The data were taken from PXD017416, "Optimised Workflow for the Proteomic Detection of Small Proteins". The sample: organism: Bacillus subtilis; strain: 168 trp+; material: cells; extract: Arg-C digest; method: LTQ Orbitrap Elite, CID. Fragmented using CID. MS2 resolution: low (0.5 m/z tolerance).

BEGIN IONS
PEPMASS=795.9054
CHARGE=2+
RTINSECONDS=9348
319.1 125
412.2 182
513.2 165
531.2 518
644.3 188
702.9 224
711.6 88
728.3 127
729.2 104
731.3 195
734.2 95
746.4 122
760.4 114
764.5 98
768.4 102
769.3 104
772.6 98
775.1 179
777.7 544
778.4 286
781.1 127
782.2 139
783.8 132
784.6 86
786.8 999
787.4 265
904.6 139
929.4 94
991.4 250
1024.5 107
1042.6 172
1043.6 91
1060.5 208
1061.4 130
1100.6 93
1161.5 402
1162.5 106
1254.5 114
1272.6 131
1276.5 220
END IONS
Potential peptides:
* EGKN(+0.98)GLSIFLPN(+0.98)GDK - strong
Mods: deamidation on N4 and deamidation on N12
Formula: C70H111N17O25
Calculated mass: 1589.7937 Da
Error: +1.6 ppm
Cleavages seen: 8 of 14
Order not fixed by the main ion series: G5-L6, S7-F9, P11-N12, G13-K15
Fragment annotation:
mz,ion
319.1,y3
412.2,b4-H2O
513.2,y5-H2O
531.2,y5
644.3,y6
702.9,y13(2+)
731.3,y14(2+)
786.8,precursor-H2O(2+)
929.4,b9-H2O
991.4,y9
1060.5,b10
1061.4,b10 isotope
1161.5,y11
1162.5,y11 isotope
1254.5,b12-H2O
1272.6,b12
1276.5,y12